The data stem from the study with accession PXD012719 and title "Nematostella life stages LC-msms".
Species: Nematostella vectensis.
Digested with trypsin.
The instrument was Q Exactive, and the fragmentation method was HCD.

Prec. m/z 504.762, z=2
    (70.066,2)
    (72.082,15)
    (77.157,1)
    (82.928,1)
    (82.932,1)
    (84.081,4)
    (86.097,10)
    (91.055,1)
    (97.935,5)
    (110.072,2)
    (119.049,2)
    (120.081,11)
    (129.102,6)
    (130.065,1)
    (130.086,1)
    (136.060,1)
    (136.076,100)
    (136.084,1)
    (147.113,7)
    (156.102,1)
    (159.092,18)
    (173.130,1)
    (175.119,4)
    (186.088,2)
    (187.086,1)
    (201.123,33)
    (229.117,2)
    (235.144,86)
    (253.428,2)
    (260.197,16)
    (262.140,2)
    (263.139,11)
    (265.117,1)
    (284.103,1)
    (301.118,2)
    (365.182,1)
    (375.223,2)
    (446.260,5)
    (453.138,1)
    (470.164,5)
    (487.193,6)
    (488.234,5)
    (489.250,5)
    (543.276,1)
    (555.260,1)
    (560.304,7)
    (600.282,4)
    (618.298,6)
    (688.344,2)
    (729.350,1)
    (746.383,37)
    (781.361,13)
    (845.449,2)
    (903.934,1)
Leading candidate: YVWNADLK, probability 99%
PTMs: none | Formula: C48H69N11O13 | Explained intensity: 80% | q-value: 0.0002 | From protein: Peptidase metallopeptidase domain-containing protein (NEMVEDRAFT_v1g164094, A7RY78) | Protein positions: 144-151 | Order not shown by the fragments: none
Peak identities: Imm-Y (136.08) | a2+ (235.14) | y6+ (746.38) | int. DL-CO (201.12) | Imm-W (159.09) | y2+ (260.20) | Imm-V (72.08) | b2+ (263.14) | Imm-L/I (86.10) | y5+ (560.30) | y1+ (147.11) | int. WNAD (487.19) | y1-H2O+ (129.10) | y4+ (446.26) | Imm-K-NH3 (84.08) | y3+ (375.22) | int. DL (229.12) | y7+ (845.45) | int. NA (186.09) | y6-NH3+ (729.35) | y1-NH3+ (130.09) | y6-NH3++ (365.18) | y5-NH3+ (543.28)